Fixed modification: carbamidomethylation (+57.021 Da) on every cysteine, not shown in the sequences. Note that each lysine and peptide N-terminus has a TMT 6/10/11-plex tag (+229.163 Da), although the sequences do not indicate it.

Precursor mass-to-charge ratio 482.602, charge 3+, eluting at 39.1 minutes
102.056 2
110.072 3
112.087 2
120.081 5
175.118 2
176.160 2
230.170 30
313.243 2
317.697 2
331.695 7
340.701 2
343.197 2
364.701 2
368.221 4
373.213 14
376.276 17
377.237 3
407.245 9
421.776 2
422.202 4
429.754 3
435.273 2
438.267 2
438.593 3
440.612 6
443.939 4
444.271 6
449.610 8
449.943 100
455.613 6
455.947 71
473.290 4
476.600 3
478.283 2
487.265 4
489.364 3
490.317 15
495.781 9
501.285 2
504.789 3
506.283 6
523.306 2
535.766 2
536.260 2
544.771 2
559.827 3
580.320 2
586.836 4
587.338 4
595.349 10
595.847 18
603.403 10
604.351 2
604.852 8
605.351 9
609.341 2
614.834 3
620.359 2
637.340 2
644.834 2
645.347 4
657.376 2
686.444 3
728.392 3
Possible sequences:
1) FERT(+79.97)LNK	0.99
Modifications: phosphorylation on T4
Theoretical neutral mass: 1444.7845 Da
Intensity explained: 49%
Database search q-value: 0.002
Source protein: Protein eva-1 homolog A (Eva1a, Q91WM6)
Organism: Mus musculus
Fragment matches:
- y1, 376.276
- y2, 490.317
- y3, 603.403
- b1, 377.237
- b2, 506.283
- b3(2+), 331.695
- b4(2+), 422.202
- b6(2+), 535.766
- y2-NH3, 473.290
- y4-H3PO4, 686.444
- y5-H3PO4(2+), 421.776
- b4-H3PO4(2+), 373.213
- b5-H3PO4(2+), 429.754
- a2, 478.283
- prec-H3PO4(3+), 449.943
- prec-H2O(3+), 476.600
- E immonium, 102.056
- R-NH3 immonium, 112.087
- F immonium, 120.081
- tag ion, 230.170

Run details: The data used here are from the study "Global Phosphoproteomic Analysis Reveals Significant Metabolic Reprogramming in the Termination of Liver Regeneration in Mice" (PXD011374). Taxon: Mus musculus. Peptides were produced with trypsin as the protease. MS instrument: Q Exactive Plus | fragmentation: HCD.